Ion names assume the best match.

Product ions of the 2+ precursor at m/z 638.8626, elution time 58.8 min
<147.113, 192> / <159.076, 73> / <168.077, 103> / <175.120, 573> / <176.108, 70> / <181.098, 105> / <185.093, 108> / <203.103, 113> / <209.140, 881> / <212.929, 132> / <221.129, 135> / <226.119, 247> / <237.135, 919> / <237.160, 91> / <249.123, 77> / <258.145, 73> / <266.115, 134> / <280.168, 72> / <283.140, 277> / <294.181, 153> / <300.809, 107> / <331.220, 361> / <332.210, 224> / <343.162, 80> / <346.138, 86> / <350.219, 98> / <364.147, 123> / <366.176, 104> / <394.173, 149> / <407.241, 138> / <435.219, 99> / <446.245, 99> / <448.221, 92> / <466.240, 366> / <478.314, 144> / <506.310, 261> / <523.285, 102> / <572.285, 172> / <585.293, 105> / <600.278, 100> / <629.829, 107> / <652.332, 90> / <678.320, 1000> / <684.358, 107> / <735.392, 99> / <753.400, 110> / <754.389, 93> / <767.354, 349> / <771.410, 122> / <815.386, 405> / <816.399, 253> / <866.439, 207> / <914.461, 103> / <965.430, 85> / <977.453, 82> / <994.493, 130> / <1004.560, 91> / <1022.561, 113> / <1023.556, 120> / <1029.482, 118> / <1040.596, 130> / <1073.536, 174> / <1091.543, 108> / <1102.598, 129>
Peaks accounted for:
y1 +R: 175.12
y2 +R: 331.22
y3 +D: 446.25
y6 +PLD: 771.41
y9 +LGV: 1040.60
b2 +HV: 237.14
b3 +L: 350.22
b4 +G: 407.24
b5 +V: 506.31
b10: 1102.60
y6-H2O: 753.40
y6-NH3: 754.39
y9-NH3: 1023.56
b3-H2O: 332.21
a2: 209.14
a5: 478.31
Plausible peptides:
1. HVLGVPLDDRR - 0.99
PTMs: none | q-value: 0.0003 | Observed mass: 1275.711 Da

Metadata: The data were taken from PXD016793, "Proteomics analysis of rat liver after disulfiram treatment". Sample organism: Rattus norvegicus. Experimental condition: strain: Sprague-Dawley; material: liver; treatment: disulfiram; dose: 100 mg/kg body weight; medium: standard diet; time: 12 weeks. Proteolytic enzyme: trypsin. Which instrument and fragmentation? Q Exactive and HCD.